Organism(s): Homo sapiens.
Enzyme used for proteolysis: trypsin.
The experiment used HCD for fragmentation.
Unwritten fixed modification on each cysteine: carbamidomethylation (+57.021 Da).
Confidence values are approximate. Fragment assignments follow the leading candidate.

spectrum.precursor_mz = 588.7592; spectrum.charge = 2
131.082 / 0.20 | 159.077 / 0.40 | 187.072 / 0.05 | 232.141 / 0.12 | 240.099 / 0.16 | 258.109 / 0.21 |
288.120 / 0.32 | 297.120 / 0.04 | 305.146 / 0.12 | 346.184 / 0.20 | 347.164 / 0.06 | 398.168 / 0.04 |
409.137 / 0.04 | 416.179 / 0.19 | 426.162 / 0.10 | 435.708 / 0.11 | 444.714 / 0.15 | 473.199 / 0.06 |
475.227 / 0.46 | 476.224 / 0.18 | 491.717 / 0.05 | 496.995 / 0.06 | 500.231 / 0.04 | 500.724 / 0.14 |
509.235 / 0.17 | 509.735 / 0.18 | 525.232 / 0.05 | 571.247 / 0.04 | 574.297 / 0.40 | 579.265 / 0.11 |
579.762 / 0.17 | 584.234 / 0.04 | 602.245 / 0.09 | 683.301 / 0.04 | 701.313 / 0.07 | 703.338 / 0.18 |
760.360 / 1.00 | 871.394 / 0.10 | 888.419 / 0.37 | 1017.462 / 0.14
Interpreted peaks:
232.141,y2
346.184,y3
475.227,y4
574.297,y5
703.338,y6
760.360,y7
888.419,y8
444.714,y8^2
1017.462,y9
509.235,y9^2
159.077,b2
288.120,b3
416.179,b4
473.199,b5
602.245,b6
701.313,b7
871.394,y8-NH3
435.708,y8-H2O^2
500.231,y9-H2O^2
500.724,y9-NH3^2
398.168,b4-H2O
584.234,b6-H2O
683.301,b7-H2O
131.082,a2
579.265,prec-H2O^2
579.762,prec-NH3^2
187.072,int(GE)
240.099,int(EQ-H2O)
258.109,int(EQ)
509.735,y9^2+i
Leading candidate: SAEQGEVENGR via the M+1 peak [highly likely]
Chemical formula: C45H74N16O21
Theoretical neutral mass: 1174.5214 Da
Protein's organism: Homo sapiens
Stretches of unproven order: S1-A2, G10-R11